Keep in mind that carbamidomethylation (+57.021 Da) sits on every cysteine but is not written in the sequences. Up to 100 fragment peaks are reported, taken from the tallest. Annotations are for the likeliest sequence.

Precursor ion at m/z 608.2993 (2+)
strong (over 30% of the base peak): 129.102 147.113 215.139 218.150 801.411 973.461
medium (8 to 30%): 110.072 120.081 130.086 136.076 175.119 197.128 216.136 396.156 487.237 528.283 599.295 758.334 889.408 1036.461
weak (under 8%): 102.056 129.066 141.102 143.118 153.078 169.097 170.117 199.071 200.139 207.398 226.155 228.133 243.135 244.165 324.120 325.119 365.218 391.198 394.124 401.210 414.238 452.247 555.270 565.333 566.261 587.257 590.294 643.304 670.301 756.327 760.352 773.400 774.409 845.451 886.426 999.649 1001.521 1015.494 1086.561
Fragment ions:
147.113: y1+
218.150: y2+
365.218: y3+
528.283: y4+
643.304: y5+
758.334: y6+
886.426: y7+
973.461: y8+
487.237: y8++
1086.561: y9+
243.135: b2+
129.102: y1-H2O+
130.086: y1-NH3+
200.139: y2-H2O+
555.270: b5-H2O+
670.301: b6-H2O+
102.056: a1+
215.139: a2+
599.295: precursor-H2O++
216.136: int SK
394.124: int DDY
120.081: Imm-F
136.076: Imm-Y
Rank 1: EISKDDYFAK
Match confidence: 0.99
Could also be: none
PTMs: none | Chemical formula: C55H82N12O19 | Monoisotopic mass: 1214.5819 Da | Share of listed intensity explained: 65% | Cleavages seen: 9 of 9 | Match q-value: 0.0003 | Stretches of unproven order: none

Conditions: Proteins were proteolysed with trypsin. Instrument of acquisition: Q Exactive.